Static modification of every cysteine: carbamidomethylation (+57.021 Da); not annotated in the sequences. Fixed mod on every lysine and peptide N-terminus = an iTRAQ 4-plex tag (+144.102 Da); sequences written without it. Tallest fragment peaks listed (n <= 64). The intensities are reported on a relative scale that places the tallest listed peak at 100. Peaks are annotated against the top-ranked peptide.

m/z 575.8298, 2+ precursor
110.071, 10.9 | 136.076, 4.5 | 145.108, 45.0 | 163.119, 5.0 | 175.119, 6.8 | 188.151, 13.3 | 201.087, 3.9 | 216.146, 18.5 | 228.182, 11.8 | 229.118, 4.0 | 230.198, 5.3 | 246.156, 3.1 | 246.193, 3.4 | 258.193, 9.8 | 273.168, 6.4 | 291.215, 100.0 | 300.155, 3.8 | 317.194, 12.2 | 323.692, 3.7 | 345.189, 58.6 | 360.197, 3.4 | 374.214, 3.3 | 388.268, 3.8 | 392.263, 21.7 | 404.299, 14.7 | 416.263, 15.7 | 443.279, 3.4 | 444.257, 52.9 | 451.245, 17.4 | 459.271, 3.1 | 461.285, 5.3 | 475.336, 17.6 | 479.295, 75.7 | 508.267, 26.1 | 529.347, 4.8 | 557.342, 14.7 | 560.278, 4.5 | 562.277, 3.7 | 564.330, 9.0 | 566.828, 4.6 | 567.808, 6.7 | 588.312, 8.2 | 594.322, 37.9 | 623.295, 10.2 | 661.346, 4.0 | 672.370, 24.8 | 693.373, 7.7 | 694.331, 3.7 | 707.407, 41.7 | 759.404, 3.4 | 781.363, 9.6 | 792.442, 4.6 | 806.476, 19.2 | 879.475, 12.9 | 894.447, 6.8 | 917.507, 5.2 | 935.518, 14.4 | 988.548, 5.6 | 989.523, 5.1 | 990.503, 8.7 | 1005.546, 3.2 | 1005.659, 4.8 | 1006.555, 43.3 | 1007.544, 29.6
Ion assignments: 145.108 -> intact tag | 188.151 -> a(1) | 216.146 -> b(1) | 229.118 -> EV internal | 291.215 -> y(1) | 317.194 -> a(2) | 345.189 -> b(2) | 392.263 -> y(2) | 416.263 -> a(3) | 444.257 -> b(3) | 461.285 -> y(3)-H2O | 479.295 -> y(3) | 529.347 -> a(4) | 557.342 -> b(4) | 566.828 -> p-H2O^2 | 594.322 -> y(4) | 672.370 -> b(5) | 707.407 -> y(5) | 759.404 -> b(6) | 806.476 -> y(6) | 917.507 -> y(7)-H2O | 935.518 -> y(7)
Top hit: AEVLDSTK
Confidence: almost certain
Alternative assignments: nothing close
PTMs: only the fixed ones | Molecular formula: C44[13C]6H87N11[15N]2O17 | Theoretical neutral mass: 1149.6485 Da | Mass error: -3.0 ppm | Intensity explained: 62% | Cleavages seen: 7 of 7 | Source protein: Cytochrome b-c1 complex subunit Rieske, mitochondrial (Uqcrfs1, Q9CR68) | Location: 94-101

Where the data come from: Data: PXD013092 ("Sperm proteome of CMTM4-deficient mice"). The sample was prepared from Mus musculus. Sample details: material: sperm; itraq mix: Cmtm4 knockout and wild type. The protease here was trypsin. Mass spectrometer used: Q Exactive.